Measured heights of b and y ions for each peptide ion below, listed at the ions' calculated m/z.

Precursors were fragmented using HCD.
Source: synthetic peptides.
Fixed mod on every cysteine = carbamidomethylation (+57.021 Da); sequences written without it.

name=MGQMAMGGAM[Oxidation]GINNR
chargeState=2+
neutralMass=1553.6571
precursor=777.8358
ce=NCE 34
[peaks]
175.1190 -> 17 [y1]
189.0692 -> 11 [b2]
289.1619 -> 7 [y2]
317.1278 -> 100 [b3]
403.2048 -> 20 [y3]
448.1683 -> 9 [b4]
453.2165 -> 2 [y9²⁺]
516.2889 -> 4 [y4]
518.7368 -> 5 [y10²⁺]
519.2054 -> 16 [b5]
573.3104 -> 26 [y5]
720.3458 -> 14 [y6]
791.3829 -> 9 [y7]
848.4043 -> 20 [y8]
905.4258 -> 88 [y9]
1036.4663 -> 62 [y10]
1107.5034 -> 56 [y11]
1238.5438 -> 24 [y12]
//

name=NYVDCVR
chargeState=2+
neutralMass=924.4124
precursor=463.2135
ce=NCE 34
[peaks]
175.1190 -> 29 [y1]
274.1874 -> 7 [y2]
278.1135 -> 10 [b2]
377.1819 -> 4 [b3]
434.2180 -> 47 [y3]
549.2449 -> 88 [y4]
648.3134 -> 100 [y5]
811.3767 -> 9 [y6]
//

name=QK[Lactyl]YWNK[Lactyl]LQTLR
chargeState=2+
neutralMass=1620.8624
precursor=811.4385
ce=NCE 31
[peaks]
175.1190 -> 100 [y1]
288.2030 -> 5 [y2]
329.1819 -> 12 [b2]
389.2507 -> 12 [y3]
492.2453 -> 7 [b3]
517.3093 -> 9 [y4]
553.2875 -> 2 [b7²⁺]
617.3168 -> 10 [b8²⁺]
630.3933 -> 9 [y5]
830.5094 -> 20 [y6]
944.5524 -> 29 [y7]
1130.6317 -> 6 [y8]
1233.6262 -> 3 [b8]
1293.6949 -> 37 [y9]
1334.6740 -> 1 [b9]
//

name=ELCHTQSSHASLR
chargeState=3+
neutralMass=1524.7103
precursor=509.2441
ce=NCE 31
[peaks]
175.1190 -> 22 [y1]
223.6397 -> 1 [y4²⁺]
243.1339 -> 17 [b2]
288.2030 -> 3 [y2]
292.1692 -> 55 [y5²⁺]
335.6852 -> 9 [y6²⁺]
375.2350 -> 42 [y3]
379.2012 -> 13 [y7²⁺]
403.1646 -> 3 [b3]
428.6845 -> 2 [b7²⁺]
443.2305 -> 7 [y8²⁺]
446.2722 -> 100 [y4]
493.7543 -> 36 [y9²⁺]
540.2235 -> 5 [b4]
540.7300 -> 4 [b9²⁺]
562.2838 -> 60 [y10²⁺]
576.2485 -> 4 [b10²⁺]
583.3311 -> 32 [y5]
619.7646 -> 1 [b11²⁺]
642.2991 -> 57 [y11²⁺]
670.3631 -> 20 [y6]
676.3066 -> 1 [b12²⁺]
698.8411 -> 3 [y12²⁺]
757.3951 -> 29 [y7]
769.3298 -> 4 [b6]
856.3618 -> 2 [b7]
885.4537 -> 15 [y8]
943.3938 -> 3 [b8]
986.5014 -> 24 [y9]
1123.5603 -> 1 [y10]
//

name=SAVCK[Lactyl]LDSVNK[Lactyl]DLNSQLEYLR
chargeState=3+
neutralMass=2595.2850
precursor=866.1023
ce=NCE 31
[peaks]
159.0764 -> 43 [b2]
175.1190 -> 100 [y1]
258.1448 -> 15 [b3]
288.2030 -> 23 [y2]
451.2664 -> 34 [y3]
580.3090 -> 92 [y4]
693.3930 -> 29 [y5]
908.4836 -> 41 [y7]
1022.5266 -> 61 [y8]
1250.6376 -> 19 [y10]
1750.8970 -> 9 [y14]
//

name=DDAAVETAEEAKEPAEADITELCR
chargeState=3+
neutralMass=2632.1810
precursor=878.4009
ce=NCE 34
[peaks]
175.1190 -> 56 [y1]
231.0612 -> 56 [b2]
302.0983 -> 100 [b3]
373.1354 -> 54 [b4]
472.2038 -> 17 [b5]
678.3239 -> 24 [y5]
791.4080 -> 21 [y6]
906.4349 -> 17 [y7]
977.4720 -> 19 [y8]
1274.6045 -> 51 [y11]
//

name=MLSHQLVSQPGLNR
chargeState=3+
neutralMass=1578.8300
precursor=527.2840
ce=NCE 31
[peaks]
175.1190 -> 37 [y1]
235.1150 -> 7 [b4²⁺]
245.1318 -> 9 [b2]
278.6637 -> 38 [y5²⁺]
289.1619 -> 10 [y2]
299.1443 -> 8 [b5²⁺]
355.6863 -> 6 [b6²⁺]
386.2090 -> 2 [y7²⁺]
402.2459 -> 7 [y3]
405.2206 -> 6 [b7²⁺]
448.7366 -> 2 [b8²⁺]
459.2674 -> 19 [y4]
469.2228 -> 5 [b4]
492.2853 -> 3 [y9²⁺]
512.7659 -> 2 [b9²⁺]
556.3146 -> 100 [y10²⁺]
556.3202 -> 100 [y5]
597.2814 -> 11 [b5]
646.3450 -> 2 [b12²⁺]
668.3600 -> 5 [y12²⁺]
684.3787 -> 3 [y6]
710.3654 -> 25 [b6]
771.4108 -> 16 [y7]
809.4338 -> 8 [b7]
870.4792 -> 1 [y8]
896.4658 -> 2 [b8]
1024.5244 -> 3 [b9]
1121.5771 -> 1 [b10]
1178.5986 -> 1 [b11]
//

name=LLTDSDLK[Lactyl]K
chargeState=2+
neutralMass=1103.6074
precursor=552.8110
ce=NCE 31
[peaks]
147.1128 -> 32 [y1]
227.1754 -> 42 [b2]
328.2231 -> 3 [b3]
347.2289 -> 22 [y2]
439.7269 -> 1 [y7²⁺]
443.2500 -> 1 [b4]
460.3130 -> 13 [y3]
530.2820 -> 1 [b5]
575.3399 -> 12 [y4]
662.3719 -> 23 [y5]
777.3989 -> 26 [y6]
878.4465 -> 100 [y7]
991.5306 -> 16 [y8]
//

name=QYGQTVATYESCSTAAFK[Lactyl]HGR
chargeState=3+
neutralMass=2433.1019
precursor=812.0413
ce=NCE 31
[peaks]
175.1190 -> 100 [y1]
232.1404 -> 87 [y2]
285.1613 -> 11 [y4²⁺]
292.1292 -> 17 [b2]
349.1506 -> 32 [b3]
358.6956 -> 19 [y5²⁺]
369.1993 -> 30 [y3]
394.2141 -> 21 [y6²⁺]
429.7327 -> 6 [y7²⁺]
477.2092 -> 6 [b4]
480.2565 -> 4 [y8²⁺]
523.7725 -> 6 [y9²⁺]
569.3154 -> 23 [y4]
677.3253 -> 1 [b6]
716.3839 -> 46 [y5]
748.3624 -> 17 [b7]
787.4210 -> 70 [y6]
858.4581 -> 44 [y7]
928.9334 -> 4 [y16²⁺]
959.5057 -> 25 [y8]
1046.5377 -> 27 [y9]
1206.5684 -> 5 [y10]
1228.5481 -> 4 [b11]
//

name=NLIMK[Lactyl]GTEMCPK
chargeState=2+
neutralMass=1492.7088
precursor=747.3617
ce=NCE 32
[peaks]
147.1128 -> 71 [y1]
228.1343 -> 100 [b2]
244.1656 -> 10 [y2]
341.2183 -> 85 [b3]
472.2588 -> 9 [b4]
511.7359 -> 7 [y8²⁺]
664.2793 -> 5 [y5]
672.3749 -> 4 [b5]
729.3964 -> 82 [b6]
765.3270 -> 4 [y6]
822.3484 -> 6 [y7]
830.4440 -> 4 [b7]
1022.4645 -> 6 [y8]
//

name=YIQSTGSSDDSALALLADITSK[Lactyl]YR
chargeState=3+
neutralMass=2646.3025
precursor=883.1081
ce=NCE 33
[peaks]
175.1190 -> 100 [y1]
625.3304 -> 22 [y4]
726.3781 -> 48 [y5]
839.4622 -> 29 [y6]
939.4054 -> 32 [b9]
954.4891 -> 60 [y7]
1025.5262 -> 74 [y8]
1138.6102 -> 39 [y9]
1212.5015 -> 39 [b12]
1322.7314 -> 29 [y11]
//